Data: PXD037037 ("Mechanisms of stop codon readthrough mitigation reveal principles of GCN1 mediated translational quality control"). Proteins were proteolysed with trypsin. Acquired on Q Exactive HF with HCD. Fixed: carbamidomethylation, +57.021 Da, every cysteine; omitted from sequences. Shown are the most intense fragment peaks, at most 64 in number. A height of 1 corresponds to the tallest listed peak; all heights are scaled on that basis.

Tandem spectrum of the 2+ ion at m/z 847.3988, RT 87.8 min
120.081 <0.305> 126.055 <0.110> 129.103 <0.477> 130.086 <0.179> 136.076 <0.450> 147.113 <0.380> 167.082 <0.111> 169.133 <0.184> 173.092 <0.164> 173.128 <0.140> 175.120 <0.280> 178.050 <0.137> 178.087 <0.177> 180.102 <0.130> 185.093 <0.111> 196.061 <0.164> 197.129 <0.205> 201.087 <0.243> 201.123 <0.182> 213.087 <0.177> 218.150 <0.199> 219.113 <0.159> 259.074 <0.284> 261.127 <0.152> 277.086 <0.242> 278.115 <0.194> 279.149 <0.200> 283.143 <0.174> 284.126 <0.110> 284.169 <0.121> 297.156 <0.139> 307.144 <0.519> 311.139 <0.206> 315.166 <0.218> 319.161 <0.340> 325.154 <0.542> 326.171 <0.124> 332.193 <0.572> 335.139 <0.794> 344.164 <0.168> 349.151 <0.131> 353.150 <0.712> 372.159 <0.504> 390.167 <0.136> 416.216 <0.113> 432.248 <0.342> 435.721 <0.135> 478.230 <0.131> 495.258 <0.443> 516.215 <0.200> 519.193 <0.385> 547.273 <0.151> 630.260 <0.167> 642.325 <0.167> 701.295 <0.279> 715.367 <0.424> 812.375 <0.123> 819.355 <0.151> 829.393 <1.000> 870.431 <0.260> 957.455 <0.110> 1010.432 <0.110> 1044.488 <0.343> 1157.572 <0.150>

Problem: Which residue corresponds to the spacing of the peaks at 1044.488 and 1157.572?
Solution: The match is leucine or isoleucine (L/I): gap 113.084, residue mass 113.084.

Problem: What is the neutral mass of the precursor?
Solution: Mass (neutral) 1692.783 Da, computed as (m/z − 1.00728) × 2.

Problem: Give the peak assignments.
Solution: [(147.113, "y1"), (319.161, "y3"), (432.248, "y4"), (547.273, "y5"), (715.367, "y7"), (829.393, "y8"), (957.455, "y9"), (1044.488, "y10"), (1157.572, "y11"), (277.086, "b2"), (390.167, "b3"), (129.103, "y1-18"), (130.086, "y1-17"), (812.375, "y8-17"), (213.087, "b2-64"), (259.074, "b2-18"), (326.171, "b3-64"), (372.159, "b3-18"), (519.193, "b4-18"), (283.143, "int(NPA)"), (284.126, "int(PAD)")]

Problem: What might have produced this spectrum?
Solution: EM[Oxidation]LM[Oxidation]ISQNPADIGDK [almost certain, 99%]